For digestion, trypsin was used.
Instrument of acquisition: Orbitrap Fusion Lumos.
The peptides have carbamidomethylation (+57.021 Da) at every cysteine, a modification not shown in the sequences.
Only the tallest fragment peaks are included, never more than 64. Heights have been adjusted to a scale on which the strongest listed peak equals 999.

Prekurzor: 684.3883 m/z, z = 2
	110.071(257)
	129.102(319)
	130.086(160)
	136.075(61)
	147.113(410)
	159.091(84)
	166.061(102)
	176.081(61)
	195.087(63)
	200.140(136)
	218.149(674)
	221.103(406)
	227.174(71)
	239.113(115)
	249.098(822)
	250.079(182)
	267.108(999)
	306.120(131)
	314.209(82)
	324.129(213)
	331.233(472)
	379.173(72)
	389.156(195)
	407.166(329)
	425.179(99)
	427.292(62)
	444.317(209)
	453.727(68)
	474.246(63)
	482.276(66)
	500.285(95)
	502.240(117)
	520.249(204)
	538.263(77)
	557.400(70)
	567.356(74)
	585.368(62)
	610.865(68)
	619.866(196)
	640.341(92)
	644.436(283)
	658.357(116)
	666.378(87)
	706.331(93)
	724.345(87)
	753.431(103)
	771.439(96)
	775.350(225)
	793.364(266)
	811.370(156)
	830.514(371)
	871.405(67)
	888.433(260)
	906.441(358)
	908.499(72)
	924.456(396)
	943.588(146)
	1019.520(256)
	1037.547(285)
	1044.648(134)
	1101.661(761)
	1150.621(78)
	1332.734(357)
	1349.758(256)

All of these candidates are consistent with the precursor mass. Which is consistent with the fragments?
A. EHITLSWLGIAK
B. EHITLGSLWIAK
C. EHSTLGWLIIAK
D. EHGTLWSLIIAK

D, EHGTLWSLIIAK. Count of matched b and y ions: 8 for A, 8 for B, 12 for C and 20 for D.

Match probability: 99%
Peak identities: y1 (147.113); y2 (218.149); y3 (331.233); y4 (444.317); y5 (557.400); y6 (644.436); y7 (830.514); y8 (943.588); y9 (1044.648); y10 (1101.661); y11++ (619.866); b2 (267.108); b3 (324.129); b4 (425.179); b5 (538.263); b6 (724.345); b7 (811.370); b8 (924.456); b9 (1037.547); b10 (1150.621); y1-H2O (129.102); y1-NH3 (130.086); y2-H2O (200.140); y3-NH3 (314.209); y4-NH3 (427.292); y11-H2O++ (610.865); b2-H2O (249.098); b3-H2O (306.120); b4-H2O (407.166); b5-H2O (520.249); b6-H2O (706.331); b7-H2O (793.364); b8-H2O (906.441); b8-H2O++ (453.727); b9-H2O (1019.520); a2 (239.113); int(HG) (195.087); int(LI) (227.174); int(LWSL) (500.285); H immonium (110.071); W immonium (159.091)